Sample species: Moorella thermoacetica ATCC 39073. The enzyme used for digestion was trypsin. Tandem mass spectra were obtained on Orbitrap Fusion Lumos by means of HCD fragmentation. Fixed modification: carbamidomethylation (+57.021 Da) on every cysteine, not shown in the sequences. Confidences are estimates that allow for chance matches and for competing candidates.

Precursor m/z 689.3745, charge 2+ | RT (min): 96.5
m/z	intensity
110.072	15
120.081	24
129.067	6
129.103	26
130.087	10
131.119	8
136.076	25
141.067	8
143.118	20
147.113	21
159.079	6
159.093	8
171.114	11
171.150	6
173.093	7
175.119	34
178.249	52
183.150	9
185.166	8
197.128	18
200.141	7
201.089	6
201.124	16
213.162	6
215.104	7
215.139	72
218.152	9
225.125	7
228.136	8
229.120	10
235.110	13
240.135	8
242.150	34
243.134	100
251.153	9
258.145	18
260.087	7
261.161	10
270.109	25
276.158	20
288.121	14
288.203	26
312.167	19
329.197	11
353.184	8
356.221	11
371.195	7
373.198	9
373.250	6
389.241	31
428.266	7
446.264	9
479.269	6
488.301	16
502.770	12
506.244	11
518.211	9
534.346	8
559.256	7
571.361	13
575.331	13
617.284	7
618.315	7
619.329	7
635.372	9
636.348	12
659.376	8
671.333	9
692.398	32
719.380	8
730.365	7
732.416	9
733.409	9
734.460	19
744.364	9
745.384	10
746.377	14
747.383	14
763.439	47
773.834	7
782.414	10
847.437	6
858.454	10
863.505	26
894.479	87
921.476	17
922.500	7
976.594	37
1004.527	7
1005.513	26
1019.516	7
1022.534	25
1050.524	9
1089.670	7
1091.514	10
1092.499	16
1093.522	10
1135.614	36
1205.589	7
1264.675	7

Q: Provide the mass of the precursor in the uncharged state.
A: 1376.734 Da = 2 × (m/z − 1.00728).

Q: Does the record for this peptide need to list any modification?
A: No, none.

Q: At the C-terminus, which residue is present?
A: Lysine (K)

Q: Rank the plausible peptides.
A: LELQMAGFVLEK (0.99)

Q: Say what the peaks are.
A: 147.113 y1; 276.158 y2; 389.241 y3; 488.301 y4; 635.372 y5; 692.398 y6; 763.439 y7; 894.479 y8; 1022.534 y9; 1135.614 y10; 1264.675 y11; 243.134 b2; 356.221 b3; 129.103 y1-H2O; 130.087 y1-NH3; 258.145 y2-H2O; 1004.527 y9-H2O; 1005.513 y9-NH3; 502.770 y9-H2O++; 225.125 b2-H2O; 215.139 a2; 353.184 ELQ-H2O internal; 371.195 ELQ internal; 120.081 imm(F)

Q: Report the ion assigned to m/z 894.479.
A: m/z 894.479: y8, the last 8 residues (MAGFVLEK), charge 1+.

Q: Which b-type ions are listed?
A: b2 and b3.

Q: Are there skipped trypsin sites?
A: There are none.